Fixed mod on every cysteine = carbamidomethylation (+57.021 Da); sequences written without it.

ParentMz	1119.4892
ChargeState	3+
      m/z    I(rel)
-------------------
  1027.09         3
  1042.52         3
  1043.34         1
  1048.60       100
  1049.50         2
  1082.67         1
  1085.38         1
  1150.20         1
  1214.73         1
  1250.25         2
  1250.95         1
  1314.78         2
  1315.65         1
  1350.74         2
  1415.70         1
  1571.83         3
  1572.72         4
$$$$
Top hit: LTPGCEAEAETEAICFFVQQFTDM(+15.99)EHNR(+10.01), tentative
Interpreted peaks:
1048.60: y26 3+
1250.25: y20 2+
1571.83: y26 2+

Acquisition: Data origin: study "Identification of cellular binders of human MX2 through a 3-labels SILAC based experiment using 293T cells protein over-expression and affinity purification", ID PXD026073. The sample was taken from Homo sapiens. Conditions of this sample: strain: 293T; material: cell lysate; extract: streptavidin affinity purification. The protease used was trypsin. Mass spectrometer: LTQ Orbitrap Velos. Low-resolution MS/MS; allow 0.5 m/z on fragment masses.